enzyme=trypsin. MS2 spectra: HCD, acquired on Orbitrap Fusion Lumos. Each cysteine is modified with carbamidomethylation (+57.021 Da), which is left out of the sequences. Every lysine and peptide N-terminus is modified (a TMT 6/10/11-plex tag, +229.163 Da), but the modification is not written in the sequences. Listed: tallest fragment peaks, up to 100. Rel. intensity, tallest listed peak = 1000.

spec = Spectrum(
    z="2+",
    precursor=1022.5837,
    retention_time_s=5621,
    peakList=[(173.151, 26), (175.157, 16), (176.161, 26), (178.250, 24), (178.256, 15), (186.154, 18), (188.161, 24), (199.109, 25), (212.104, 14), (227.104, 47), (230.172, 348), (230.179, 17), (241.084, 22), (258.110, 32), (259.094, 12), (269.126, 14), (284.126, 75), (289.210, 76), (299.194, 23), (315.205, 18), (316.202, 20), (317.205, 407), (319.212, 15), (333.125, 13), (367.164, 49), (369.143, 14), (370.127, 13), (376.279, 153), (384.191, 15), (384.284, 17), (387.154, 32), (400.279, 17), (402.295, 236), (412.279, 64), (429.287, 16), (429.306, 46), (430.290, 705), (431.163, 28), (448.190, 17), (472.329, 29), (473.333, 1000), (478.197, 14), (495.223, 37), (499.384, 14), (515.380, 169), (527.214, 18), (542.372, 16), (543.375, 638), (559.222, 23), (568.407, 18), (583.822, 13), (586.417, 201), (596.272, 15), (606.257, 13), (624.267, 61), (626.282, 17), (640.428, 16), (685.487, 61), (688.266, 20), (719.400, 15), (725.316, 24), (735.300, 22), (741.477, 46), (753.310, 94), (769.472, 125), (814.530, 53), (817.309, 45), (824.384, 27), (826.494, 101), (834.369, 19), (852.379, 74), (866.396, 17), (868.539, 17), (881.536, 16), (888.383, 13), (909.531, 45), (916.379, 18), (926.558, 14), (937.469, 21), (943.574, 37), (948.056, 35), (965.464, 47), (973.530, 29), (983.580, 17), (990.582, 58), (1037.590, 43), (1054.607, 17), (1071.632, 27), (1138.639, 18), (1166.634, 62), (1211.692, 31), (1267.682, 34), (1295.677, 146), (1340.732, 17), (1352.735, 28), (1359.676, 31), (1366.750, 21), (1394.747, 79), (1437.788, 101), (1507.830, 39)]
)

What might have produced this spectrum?
SLLPEGM[Oxidation]QEEVLPK, very strong, 99%

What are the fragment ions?
ion	m/z
y1	376.279
y2	473.333
y3	586.417
y4	685.487
y5	814.530
y6	943.574
y7	1071.632
b1	317.205
b2	430.290
b3	543.375
b4	640.428
b5	769.472
b6	826.494
b7	973.530
b10	1359.676
y3-H2O	568.407
y7-NH3	1054.607
y9-CH4SO	1211.692
y10-CH4SO	1340.732
y11-CH4SO	1437.788
b2-H2O	412.279
b7-CH4SO	909.531
b8-CH4SO	1037.590
b9-CH4SO	1166.634
b10-CH4SO	1295.677
b11-CH4SO	1394.747
b12-CH4SO	1507.830
a1	289.210
a2	402.295
a3	515.380
a5	741.477
parent-CH4SO++	990.582
int. PE-CO	199.109
int. PE	227.104
int. EE-H2O	241.084
int. QE	258.110
int. EE	259.094
int. PEG	284.126
int. GM[Oxidation]Q	333.125
int. QEE-H2O	369.143
int. QEE	387.154
int. PEGM[Oxidation]	431.163
int. PEGM[Oxidation]Q	559.222
int. PEGM[Oxidation]QE	688.266
whole tag	230.172

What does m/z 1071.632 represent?
It is y7 at m/z 1071.632: the last 7 residues (QEEVLPK), charge 1+.

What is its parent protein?
ATP-dependent protease ATPase subunit HslU (hslU, B8FRG8), residues 38 to 51.

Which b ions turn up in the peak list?
b1, b2, b3, b4, b5, b6, b7 and b10.